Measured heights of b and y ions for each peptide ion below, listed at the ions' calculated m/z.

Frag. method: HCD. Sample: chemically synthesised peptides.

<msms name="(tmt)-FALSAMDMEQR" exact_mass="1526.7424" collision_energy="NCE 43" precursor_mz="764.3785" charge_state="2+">
<x>175.119 303.178 377.239 432.220 448.276 561.360 563.261 648.392 678.288 719.429 809.328 850.469 880.365 965.496 967.397 1080.481 1096.537 1151.518 1225.579</x>
<int>78 96 84 8 77 42 100 44 8 35 4 9 6 53 14 8 5 11 3</int>
<assignment>"y1+" "y2+" "b1+" "y3+" "b2+" "b3+" "y4+" "b4+" "y5+" "b5+" "y6+" "b6+" "y7+" "b7+" "y8+" "y9+" "b8+" "y10+" "b9+"</assignment>
</msms>

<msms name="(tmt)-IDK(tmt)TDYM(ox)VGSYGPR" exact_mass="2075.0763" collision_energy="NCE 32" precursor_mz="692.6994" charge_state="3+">
<x>175.119 343.254 458.281 516.310 597.842 636.310 671.360 735.378 809.908 1045.477</x>
<int>1 1 3 18 2 2 100 1 1 1</int>
<assignment>"y1+" "b1+" "b2+" "b5++" "b6++" "y6+" "b7++" "y7+" "y12++" "y9+"</assignment>
</msms>

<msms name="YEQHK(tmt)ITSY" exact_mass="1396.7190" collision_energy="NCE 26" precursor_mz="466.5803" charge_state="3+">
<x>182.081 269.113 293.113 370.161 458.248 514.790 565.314 608.830 617.835</x>
<int>88 61 17 22 100 91 47 61 29</int>
<assignment>"y1+" "y2+" "b2+" "y3+" "b5++" "b6++" "b7++" "b8++" "y8++"</assignment>
</msms>

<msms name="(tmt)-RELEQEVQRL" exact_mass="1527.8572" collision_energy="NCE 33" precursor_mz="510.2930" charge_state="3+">
<x>132.102 193.639 258.161 288.203 314.703 379.224 416.262 443.253 507.775 515.330 557.309 621.338 644.373 757.441 772.431 901.474 1014.542</x>
<int>8 6 22 10 6 54 28 27 100 59 57 46 35 4 27 6 7</int>
<assignment>"y1+" "b1++" "b2++" "y2+" "b3++" "b4++" "y3+" "b5++" "b6++" "y4+" "b7++" "b8++" "y5+" "b4+" "y6+" "y7+" "b6+"</assignment>
</msms>

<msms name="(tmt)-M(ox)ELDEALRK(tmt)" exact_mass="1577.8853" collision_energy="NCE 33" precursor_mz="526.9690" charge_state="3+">
<x>323.234 358.753 376.276 377.206 423.274 480.787 537.329 601.851 619.332 734.359 863.402 934.439</x>
<int>1 30 15 1 100 1 8 8 2 15 4 2</int>
<assignment>"y3++" "y4++" "y1+" "b1+" "y5++" "y6++" "y7++" "y8++" "b3+" "b4+" "b5+" "b6+"</assignment>
</msms>

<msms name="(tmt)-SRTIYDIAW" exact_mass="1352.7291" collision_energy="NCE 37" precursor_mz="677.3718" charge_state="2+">
<x>205.097 276.134 425.753 473.303 483.266 539.808 575.327 687.435 850.498 965.525 1078.609 1149.646</x>
<int>12 6 1 1 100 10 10 2 2 34 7 7</int>
<assignment>"y1+" "y2+" "b5++" "b2+" "b6++" "b7++" "b8++" "b4+" "b5+" "b6+" "b7+" "b8+"</assignment>
</msms>

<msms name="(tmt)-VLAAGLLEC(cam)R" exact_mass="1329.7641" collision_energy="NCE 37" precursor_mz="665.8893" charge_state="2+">
<x>175.119 329.239 335.150 442.323 464.192 513.360 577.276 584.397 641.418 690.360 747.382 754.502 818.419 867.586 889.456 996.629 1002.540</x>
<int>37 89 100 51 5 45 6 27 69 5 23 73 32 32 49 35 95</int>
<assignment>"y1+" "b1+" "y2+" "b2+" "y3+" "b3+" "y4+" "b4+" "b5+" "y5+" "y6+" "b6+" "y7+" "b7+" "y8+" "b8+" "y9+"</assignment>
</msms>

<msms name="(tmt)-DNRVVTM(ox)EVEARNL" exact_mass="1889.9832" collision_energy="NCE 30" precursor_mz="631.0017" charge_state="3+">
<x>132.102 246.145 308.174 345.197 357.708 402.246 407.243 457.766 459.240 473.283 531.284 539.763 595.805 602.326 645.340 701.394 709.861 745.380 773.904 830.437 977.472 1078.520</x>
<int>8 8 22 100 5 3 16 14 3 95 5 5 32 30 30 24 89 11 49 19 5 5</int>
<assignment>"y1+" "y2+" "b3++" "b1+" "b4++" "y3+" "b5++" "b6++" "b2+" "y4+" "b7++" "y9++" "b8++" "y5+" "b9++" "y6+" "b10++" "b11++" "y13++" "y7+" "y8+" "y9+"</assignment>
</msms>